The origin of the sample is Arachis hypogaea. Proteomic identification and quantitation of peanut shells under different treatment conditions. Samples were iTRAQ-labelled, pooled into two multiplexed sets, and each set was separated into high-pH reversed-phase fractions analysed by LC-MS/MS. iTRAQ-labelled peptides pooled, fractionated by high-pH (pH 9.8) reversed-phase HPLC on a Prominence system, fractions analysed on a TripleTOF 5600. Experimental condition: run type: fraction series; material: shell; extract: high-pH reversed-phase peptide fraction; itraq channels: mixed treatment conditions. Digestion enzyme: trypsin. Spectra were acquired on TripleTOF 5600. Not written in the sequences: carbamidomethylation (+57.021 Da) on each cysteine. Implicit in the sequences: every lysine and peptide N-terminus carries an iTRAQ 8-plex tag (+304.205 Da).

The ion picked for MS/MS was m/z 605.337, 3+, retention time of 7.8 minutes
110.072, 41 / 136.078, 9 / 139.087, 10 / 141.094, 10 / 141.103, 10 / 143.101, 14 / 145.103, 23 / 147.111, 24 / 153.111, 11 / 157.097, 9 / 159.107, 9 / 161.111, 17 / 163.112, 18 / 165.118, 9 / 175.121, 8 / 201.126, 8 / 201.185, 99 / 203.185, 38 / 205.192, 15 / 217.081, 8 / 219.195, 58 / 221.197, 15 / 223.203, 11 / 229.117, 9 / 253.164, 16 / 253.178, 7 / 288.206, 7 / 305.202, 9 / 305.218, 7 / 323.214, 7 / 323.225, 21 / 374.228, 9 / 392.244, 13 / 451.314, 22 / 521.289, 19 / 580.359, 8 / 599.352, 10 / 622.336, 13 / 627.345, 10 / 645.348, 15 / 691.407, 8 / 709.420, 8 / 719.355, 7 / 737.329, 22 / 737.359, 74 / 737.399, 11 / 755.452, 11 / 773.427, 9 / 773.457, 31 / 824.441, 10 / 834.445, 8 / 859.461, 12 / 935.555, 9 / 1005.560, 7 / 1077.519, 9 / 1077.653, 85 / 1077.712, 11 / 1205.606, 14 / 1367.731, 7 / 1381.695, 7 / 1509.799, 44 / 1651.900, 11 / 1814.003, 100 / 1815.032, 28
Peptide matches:
  SETDLRVEEK [0.99]
Order not shown by the fragments: L5-E8
Ions assigned:
392.244  b1
451.314  y1
521.289  b2
580.359  y2
622.336  b3
719.355  b4-H2O
737.359  b4
1077.653  y6
1814.003  p